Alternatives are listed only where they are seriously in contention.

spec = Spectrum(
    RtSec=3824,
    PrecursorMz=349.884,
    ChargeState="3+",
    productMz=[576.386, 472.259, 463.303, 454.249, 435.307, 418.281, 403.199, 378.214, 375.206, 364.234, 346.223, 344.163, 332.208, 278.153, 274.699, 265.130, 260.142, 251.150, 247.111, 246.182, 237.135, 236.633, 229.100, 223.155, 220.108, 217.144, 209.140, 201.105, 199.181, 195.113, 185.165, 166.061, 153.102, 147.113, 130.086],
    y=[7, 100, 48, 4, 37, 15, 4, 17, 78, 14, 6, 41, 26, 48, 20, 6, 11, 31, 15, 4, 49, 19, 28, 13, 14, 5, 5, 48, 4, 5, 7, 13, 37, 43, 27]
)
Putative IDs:
1. LVHLIPPMK: very strong
Modified residues: none | Elemental formula: C50H86N12O10S | Theoretical neutral mass: 1046.6311 Da | Share of listed intensity explained: 76% | Protein's organism: Cajanus cajan | Precursor neutral mass: 1046.630 Da
Fragment assignments: 147.113 = y1 | 278.153 = y2 | 375.206 = y3 | 472.259 = y4 | 236.633 = y4 2+ | 463.303 = b4 | 576.386 = b5 | 130.086 = y1-NH3 | 260.142 = y2-H2O | 454.249 = y4-H2O | 332.208 = b3-H2O | 185.165 = a2 | 435.307 = a4 | 195.113 = PP internal | 201.105 = PM-CO internal | 209.140 = VH-CO internal | 223.155 = HL-CO internal | 229.100 = PM internal | 237.135 = VH internal | 251.150 = HL internal | 364.234 = HLI internal

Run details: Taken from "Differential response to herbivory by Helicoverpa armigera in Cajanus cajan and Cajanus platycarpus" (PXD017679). Species: Cajanus cajan. Sample details: material: leaf. Protease: trypsin. Instrument for these spectra: Q Exactive HF.